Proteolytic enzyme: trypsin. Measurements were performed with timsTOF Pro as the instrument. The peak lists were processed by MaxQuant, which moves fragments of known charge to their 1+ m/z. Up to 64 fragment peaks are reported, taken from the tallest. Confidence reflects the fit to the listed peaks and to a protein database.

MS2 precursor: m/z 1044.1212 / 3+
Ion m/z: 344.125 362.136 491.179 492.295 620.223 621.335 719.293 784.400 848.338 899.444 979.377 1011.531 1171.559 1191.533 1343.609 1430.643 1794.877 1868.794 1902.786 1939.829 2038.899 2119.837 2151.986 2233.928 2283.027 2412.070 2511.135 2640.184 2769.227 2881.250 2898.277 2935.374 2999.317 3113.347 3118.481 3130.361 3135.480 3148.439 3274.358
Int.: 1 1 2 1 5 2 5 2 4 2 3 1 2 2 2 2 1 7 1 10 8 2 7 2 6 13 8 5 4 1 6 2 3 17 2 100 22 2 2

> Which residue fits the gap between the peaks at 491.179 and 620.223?
Here the gap is 129.044, a match for glutamate (E) with its residue mass of 129.043.

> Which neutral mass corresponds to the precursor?
Multiplying (m/z − 1.00728) by 3 gives a neutral mass of 3129.342 Da.

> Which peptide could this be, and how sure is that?
MTEEEVEMLVAGHEDSN(deam)GC(cam)INYEAFVR
How sure: firm, 98%
Could also be: n/a

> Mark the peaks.
492.295: y4
621.335: y5
784.400: y6
1011.531: y8
1171.559: y9
1343.609: y11
1430.643: y12
1868.794: y16
1939.829: y17
2038.899: y18
2151.986: y19
2283.027: y20
2412.070: y21
2511.135: y22
2640.184: y23
2769.227: y24
2898.277: y25
2999.317: y26
362.136: b3
491.179: b4
620.223: b5
719.293: b6
848.338: b7
979.377: b8
1191.533: b10
1902.786: b17
2119.837: b19
2881.250: y25-NH3
344.125: b3-H2O
3130.361: precursor

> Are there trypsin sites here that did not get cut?
No site was missed.